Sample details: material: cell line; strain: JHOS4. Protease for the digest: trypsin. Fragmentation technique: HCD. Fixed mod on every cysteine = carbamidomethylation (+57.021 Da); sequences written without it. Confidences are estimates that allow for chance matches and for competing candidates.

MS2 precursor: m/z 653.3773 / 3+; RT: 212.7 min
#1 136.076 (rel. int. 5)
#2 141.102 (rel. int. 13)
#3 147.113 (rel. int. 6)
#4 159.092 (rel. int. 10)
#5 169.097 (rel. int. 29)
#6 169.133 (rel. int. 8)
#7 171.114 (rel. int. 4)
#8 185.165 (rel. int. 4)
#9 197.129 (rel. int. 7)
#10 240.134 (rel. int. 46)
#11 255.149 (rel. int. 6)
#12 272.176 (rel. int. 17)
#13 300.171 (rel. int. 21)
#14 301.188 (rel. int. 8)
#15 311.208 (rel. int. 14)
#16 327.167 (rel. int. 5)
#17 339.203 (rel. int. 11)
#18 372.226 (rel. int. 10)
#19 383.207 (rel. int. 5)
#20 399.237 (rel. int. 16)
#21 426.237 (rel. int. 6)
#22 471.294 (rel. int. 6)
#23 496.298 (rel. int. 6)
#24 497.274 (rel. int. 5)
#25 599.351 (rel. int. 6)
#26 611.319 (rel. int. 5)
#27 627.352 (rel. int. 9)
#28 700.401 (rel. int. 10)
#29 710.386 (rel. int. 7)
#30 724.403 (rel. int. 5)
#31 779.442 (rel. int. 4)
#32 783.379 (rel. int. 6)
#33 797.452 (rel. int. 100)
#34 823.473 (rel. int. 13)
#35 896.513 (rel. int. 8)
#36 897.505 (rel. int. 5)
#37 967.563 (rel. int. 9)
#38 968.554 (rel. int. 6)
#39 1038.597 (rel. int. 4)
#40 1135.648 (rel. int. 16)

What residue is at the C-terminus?
That is lysine (K).

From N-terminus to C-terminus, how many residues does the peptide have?
Peptide length = 19 residues.

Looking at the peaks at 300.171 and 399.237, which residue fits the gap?
Between the peaks lies a gap of 99.066, matching valine (V), for which the residue mass is 99.068.

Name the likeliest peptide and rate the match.
WLVIDPVPAAVPTQVAGPK
Probability: 0.99
Not ruled out: n/a

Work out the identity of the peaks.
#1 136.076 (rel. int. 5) unassigned
#2 141.102 (rel. int. 13) int. PA-CO
#3 147.113 (rel. int. 6) y1
#4 159.092 (rel. int. 10) imm. W
#5 169.097 (rel. int. 29) int. PA
#6 169.133 (rel. int. 8) int. PV-CO
#7 171.114 (rel. int. 4) int. AV
#8 185.165 (rel. int. 4) unassigned
#9 197.129 (rel. int. 7) int. PV
#10 240.134 (rel. int. 46) int. PAA
#11 255.149 (rel. int. 6) unassigned
#12 272.176 (rel. int. 17) a2
#13 300.171 (rel. int. 21) b2
#14 301.188 (rel. int. 8) y3
#15 311.208 (rel. int. 14) unassigned
#16 327.167 (rel. int. 5) int. PTQ
#17 339.203 (rel. int. 11) int. VPAA
#18 372.226 (rel. int. 10) y4
#19 383.207 (rel. int. 5) unassigned
#20 399.237 (rel. int. 16) b3
#21 426.237 (rel. int. 6) int. VPTQ
#22 471.294 (rel. int. 6) y5
#23 496.298 (rel. int. 6) unassigned
#24 497.274 (rel. int. 5) int. PTQVA
#25 599.351 (rel. int. 6) y6
#26 611.319 (rel. int. 5) unassigned
#27 627.352 (rel. int. 9) b5
#28 700.401 (rel. int. 10) y7
#29 710.386 (rel. int. 7) unassigned
#30 724.403 (rel. int. 5) b6
#31 779.442 (rel. int. 4) y8-H2O
#32 783.379 (rel. int. 6) unassigned
#33 797.452 (rel. int. 100) y8
#34 823.473 (rel. int. 13) b7
#35 896.513 (rel. int. 8) y9
#36 897.505 (rel. int. 5) unassigned
#37 967.563 (rel. int. 9) y10
#38 968.554 (rel. int. 6) unassigned
#39 1038.597 (rel. int. 4) y11
#40 1135.648 (rel. int. 16) y12